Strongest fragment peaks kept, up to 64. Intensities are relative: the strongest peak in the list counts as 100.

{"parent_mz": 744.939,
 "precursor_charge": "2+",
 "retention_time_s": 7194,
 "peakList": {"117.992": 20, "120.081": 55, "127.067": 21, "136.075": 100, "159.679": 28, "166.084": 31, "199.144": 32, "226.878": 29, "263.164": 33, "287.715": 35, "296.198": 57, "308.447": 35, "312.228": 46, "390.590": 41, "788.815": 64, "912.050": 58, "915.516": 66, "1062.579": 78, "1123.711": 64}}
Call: VTLLFTGPLTDLAK (toss-up)
Annotation: 915.516 y9 | 1062.579 y10 | 296.198 b3-H2O | 120.081 imm F

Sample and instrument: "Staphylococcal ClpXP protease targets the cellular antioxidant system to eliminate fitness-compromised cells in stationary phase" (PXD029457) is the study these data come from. The sample analysed here came from Staphylococcus aureus. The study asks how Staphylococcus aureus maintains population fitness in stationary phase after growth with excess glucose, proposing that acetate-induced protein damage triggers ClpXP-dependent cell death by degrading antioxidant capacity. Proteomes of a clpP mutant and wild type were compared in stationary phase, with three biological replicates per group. Proteolysis: trypsin. Mass spectrometer used: Orbitrap Fusion Lumos.